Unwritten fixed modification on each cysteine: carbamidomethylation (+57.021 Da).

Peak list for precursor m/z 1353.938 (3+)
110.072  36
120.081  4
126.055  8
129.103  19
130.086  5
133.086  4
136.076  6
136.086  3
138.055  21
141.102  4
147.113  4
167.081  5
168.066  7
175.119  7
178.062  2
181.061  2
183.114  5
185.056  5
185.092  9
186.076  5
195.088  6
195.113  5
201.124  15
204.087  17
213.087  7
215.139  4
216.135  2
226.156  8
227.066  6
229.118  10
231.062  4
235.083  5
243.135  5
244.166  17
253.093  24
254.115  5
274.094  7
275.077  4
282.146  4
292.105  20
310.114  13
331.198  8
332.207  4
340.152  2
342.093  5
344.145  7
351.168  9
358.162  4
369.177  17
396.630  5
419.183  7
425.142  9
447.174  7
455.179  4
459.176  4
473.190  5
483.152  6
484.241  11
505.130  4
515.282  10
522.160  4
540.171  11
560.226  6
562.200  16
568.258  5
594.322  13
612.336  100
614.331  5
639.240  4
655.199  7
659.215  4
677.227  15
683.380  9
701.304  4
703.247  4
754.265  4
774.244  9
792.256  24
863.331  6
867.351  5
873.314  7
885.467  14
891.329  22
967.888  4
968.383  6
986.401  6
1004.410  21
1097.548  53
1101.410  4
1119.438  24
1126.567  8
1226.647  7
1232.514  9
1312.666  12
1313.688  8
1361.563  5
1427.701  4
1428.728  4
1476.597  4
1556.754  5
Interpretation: HDGHDDDVIDIEDDLDDVIEEVEDSKPDTTAPPSSPK
Match confidence: secure, 99%
Modifications: none
Formula: C169H259N43O73
Calculated mass: 4058.7876 Da
Protein match: Calnexin (CANX, P27824)
Position in protein: 21-57
Order not fixed by the main ion series: H1-D2, D14-D17, V18-V22, S25-K26, P27-D28, P33-S34
Ions assigned:
imm(H): 110.07
y1-18: 129.10
y1-17: 130.09
y1: 147.11
int. PS-18: 167.08
int. PS: 185.09
int. GH: 195.09
int. PP: 195.11
int. ID-28: 201.12
int. PD: 213.09
int. IE-28: 215.14
int. SK: 216.14
y2-18: 226.16
int. ID: 229.12
int. DD: 231.06
b2-18: 235.08
int. IE: 243.14
y2: 244.17
b2: 253.09
int. PPS: 282.15
b3-18: 292.11
b3: 310.11
y3: 331.20
int. DIE-18: 340.15
int. DDL: 344.15
int. DIE: 358.16
int. PPSS: 369.18
b7(2+): 396.63
int. DGHD: 425.14
b4: 447.17
int. DDLD: 459.18
int. DIED: 473.19
int. HDDD: 483.15
y5: 515.28
b10(2+): 560.23
b5: 562.20
y6-18: 594.32
y6: 612.34
b6-18: 659.22
b6: 677.23
y7: 683.38
b7-18: 774.24
b7: 792.26
a8: 863.33
b8-18: 873.31
y9: 885.47
b8: 891.33
b17(2+): 967.89
b17(2+) isotope: 968.38
b9-18: 986.40
b9: 1004.41
y11: 1097.55
b10: 1119.44
b11: 1232.51
y13: 1312.67
b12: 1361.56
y14: 1427.70
b13: 1476.60
y15: 1556.75

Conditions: Organism: Homo sapiens. Tandem mass spectra were obtained by HCD.